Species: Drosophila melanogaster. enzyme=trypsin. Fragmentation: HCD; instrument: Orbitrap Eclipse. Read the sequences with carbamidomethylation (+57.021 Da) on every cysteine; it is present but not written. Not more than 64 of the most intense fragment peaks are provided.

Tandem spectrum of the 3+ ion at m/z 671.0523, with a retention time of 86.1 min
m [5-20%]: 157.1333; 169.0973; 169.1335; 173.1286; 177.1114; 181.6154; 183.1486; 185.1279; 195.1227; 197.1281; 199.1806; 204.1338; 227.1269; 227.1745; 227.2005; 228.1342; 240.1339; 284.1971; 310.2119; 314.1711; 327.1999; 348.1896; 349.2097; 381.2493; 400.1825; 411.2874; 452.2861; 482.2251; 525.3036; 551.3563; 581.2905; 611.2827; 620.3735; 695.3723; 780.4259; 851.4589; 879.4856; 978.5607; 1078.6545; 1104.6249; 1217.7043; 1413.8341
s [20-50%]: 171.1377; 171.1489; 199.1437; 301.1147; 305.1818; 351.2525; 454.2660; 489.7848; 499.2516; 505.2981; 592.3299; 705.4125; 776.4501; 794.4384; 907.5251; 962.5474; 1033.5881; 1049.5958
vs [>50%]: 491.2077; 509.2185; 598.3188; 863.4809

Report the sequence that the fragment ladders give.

The precursor m/z of 671.0523 at charge 3+ translates to a neutral mass of 2010.135 Da.

y ions, from the C-terminus, starting at water plus a proton (19.018):
y2 204.1338: +185.1160 = a mass that would fit G + K
y3 305.1818: +101.0480 = T
y5 505.2981: +200.1163 = a mass that would fit L/I + S, or T + V
y6 592.3299: +87.0318 = S
y7 705.4125: +113.0826 = L/I
y8 776.4501: +71.0376 = A
y9 863.4809: +87.0308 = S
y10 962.5474: +99.0665 = V
y11 1033.5881: +71.0407 = A
y12 1104.6249: +71.0368 = A
y13 1217.7043: +113.0794 = L/I
y15 1413.8341: +196.1298 = a mass that would fit P + V
Difference between MH+ and the last y ion: 597.31 = a stretch that the mass alone does not identify

From the N-terminus, the b series, with one proton (1.007) as its origin:
b2 199.1437: +198.1364 = a gap consistent with V + V
b3 314.1711: +115.0274 = D
b5 499.2516: +185.0805 = a mass that would fit A + N, or G + Q
b6 598.3188: +99.0672 = V
b7 695.3723: +97.0535 = P
b8 794.4384: +99.0661 = V
b9 907.5251: +113.0867 = L/I
b10 978.5607: +71.0356 = A
b11 1049.5958: +71.0351 = A

Result: {198.1364}D{185.0805}VPVLAAVSALS{200.1163}T{185.1160}, incomplete where a mass is shown. Read L as L or I.

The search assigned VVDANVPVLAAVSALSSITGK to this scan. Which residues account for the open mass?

VV weighs 198.137, for the gap of 198.1364.
AN weighs 185.080, for the gap of 185.0805.
SI weighs 200.116, for the gap of 200.1163.
GK weighs 185.116, for the gap of 185.1160.
Calculated mass 2010.136 Da; observed 2010.135 Da.

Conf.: 0.99
Annotated peaks:
internal LA-CO	157.13
internal VP-CO	169.13
a2+	171.15
internal LA	185.13
internal VP	197.13
b2+	199.14
y2+	204.13
internal VLA	284.20
internal DAN	301.11
y3+	305.18
internal PVL	310.21
b3+	314.17
internal PVLA	381.25
internal VDAN	400.18
internal PVLAA	452.29
b5-NH3+	482.23
b5+	499.25
y5+	505.30
internal PVLAAV	551.36
b6-NH3+	581.29
y6+	592.33
b6+	598.32
b7+	695.37
y7+	705.41
y8+	776.45
b8+	794.44
y9+	863.48
b9+	907.53
y10+	962.55
b10+	978.56
y11+	1033.59
b11+	1049.60
y12+	1104.62
y13+	1217.70
y15+	1413.83